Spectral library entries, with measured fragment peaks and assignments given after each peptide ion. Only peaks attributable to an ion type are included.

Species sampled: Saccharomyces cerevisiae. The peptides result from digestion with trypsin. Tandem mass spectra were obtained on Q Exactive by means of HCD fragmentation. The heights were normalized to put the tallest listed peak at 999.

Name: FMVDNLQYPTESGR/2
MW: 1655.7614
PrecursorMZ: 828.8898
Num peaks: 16
120.080 226 Imm-F
136.076 139 Imm-Y
230.077 106 DN internal
251.121 392 a2
279.116 387 b2
319.172 101 y3
329.145 81 VDN internal
646.314 999 y6
720.338 91 b6
809.377 766 y7
920.414 94 y8-NH3
937.436 554 y8
1050.508 93 y9
1164.571 127 y10
1279.596 275 y11
1378.673 91 y12
Confidence: almost certain

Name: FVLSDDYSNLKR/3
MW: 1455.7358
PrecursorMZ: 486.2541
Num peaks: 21
120.081 916 Imm-F
136.075 208 Imm-Y
173.128 164 LS-CO internal
175.118 149 y1
185.164 334 VL-CO internal
201.123 121 LS internal
203.065 36 SD internal
213.159 999 VL internal
219.148 754 a2
247.143 253 b2
309.189 44 y5++
318.091 59 SDD internal
431.177 43 LSDD internal
530.335 56 y4
549.265 248 y9++
605.802 143 y10++
617.370 246 y5
780.432 134 y6
895.453 51 y7
1010.479 131 y8
1097.515 129 y9
Confidence: almost certain